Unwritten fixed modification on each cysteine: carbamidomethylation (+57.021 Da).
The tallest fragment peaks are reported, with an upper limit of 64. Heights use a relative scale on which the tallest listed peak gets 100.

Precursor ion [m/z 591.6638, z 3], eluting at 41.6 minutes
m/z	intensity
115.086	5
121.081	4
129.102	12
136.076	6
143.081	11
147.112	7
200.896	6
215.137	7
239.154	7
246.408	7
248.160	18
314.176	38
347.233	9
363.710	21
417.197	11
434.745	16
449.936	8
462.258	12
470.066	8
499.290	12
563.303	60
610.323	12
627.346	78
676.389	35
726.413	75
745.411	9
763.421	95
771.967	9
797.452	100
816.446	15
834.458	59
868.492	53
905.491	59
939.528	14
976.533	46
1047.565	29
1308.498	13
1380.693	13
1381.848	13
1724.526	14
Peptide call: KQEIQVAAAASLTDVTK 0.99
Modifications: none
Chemical formula: C76H133N21O27
Error: +0.9 ppm
Bond coverage: 13 of 16
Precursor neutral mass: 1771.970 Da
Ions assigned: 147.112 is y1, 248.160 is y2, 347.233 is y3, 462.258 is y4, 563.303 is y5, 676.389 is y6, 763.421 is y7, 834.458 is y8, 905.491 is y9, 976.533 is y10, 1047.565 is y11, 499.290 is b4, 627.346 is b5, 314.176 is b5++, 726.413 is b6, 363.710 is b6++, 797.452 is b7, 868.492 is b8, 434.745 is b8++, 939.528 is b9, 129.102 is y1-H2O, 745.411 is y7-H2O, 816.446 is y8-H2O, 239.154 is b2-H2O, 610.323 is b5-NH3, 115.086 is int AA-CO, 143.081 is int AA, 215.137 is int LT, 417.197 is int SLTD

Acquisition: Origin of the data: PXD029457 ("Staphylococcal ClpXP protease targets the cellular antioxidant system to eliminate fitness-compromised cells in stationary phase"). Species: Staphylococcus aureus. The digest was prepared with trypsin. MS/MS acquired on Orbitrap Fusion Lumos.